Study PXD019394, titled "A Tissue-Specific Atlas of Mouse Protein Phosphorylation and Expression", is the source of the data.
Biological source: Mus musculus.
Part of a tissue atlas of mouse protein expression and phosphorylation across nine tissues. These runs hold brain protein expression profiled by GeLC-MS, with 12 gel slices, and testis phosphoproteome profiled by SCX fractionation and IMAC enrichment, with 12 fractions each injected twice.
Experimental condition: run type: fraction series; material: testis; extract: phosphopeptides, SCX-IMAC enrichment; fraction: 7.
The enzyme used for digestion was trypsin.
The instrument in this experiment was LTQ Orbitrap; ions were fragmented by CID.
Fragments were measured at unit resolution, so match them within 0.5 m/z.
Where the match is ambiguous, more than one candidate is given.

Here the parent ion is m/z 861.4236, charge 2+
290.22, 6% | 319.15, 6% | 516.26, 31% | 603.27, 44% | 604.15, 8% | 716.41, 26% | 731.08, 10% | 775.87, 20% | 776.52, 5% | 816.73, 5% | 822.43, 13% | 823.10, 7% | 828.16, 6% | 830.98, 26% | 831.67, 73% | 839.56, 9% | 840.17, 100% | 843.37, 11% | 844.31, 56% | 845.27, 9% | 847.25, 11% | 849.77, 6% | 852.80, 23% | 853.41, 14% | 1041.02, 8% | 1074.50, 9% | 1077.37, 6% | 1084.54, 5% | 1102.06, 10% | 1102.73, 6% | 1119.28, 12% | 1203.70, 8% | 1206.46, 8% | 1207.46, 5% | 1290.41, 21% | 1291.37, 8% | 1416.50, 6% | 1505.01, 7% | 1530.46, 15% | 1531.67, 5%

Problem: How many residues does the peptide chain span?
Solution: Number of residues: 14.

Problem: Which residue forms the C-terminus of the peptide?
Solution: Arginine [R].

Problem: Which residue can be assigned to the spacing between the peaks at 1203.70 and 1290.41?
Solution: With a residue mass of 87.03, serine (S) matches the gap of 86.71.

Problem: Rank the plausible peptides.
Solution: [Carbamyl]-QFLSETEKLSPEDR
Chance of being right: 85%

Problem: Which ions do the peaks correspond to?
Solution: 844.31 y(7), 603.27 y(5), 516.26 y(4), 716.41 y(6), 1290.41 y(11), 775.87 y(13)(2+), 1530.46 b(13)-NH3, 853.41 precursor-NH3(2+), 731.08 b(6)-H2O, 1074.50 y(9), 845.27 y(7)+i, 1206.46 b(10), 1291.37 y(11)+i, 1203.70 y(10), 604.15 y(5)+i, 319.15 b(2), 290.22 y(2), 1102.73 b(9)-NH3, 1207.46 b(10)+i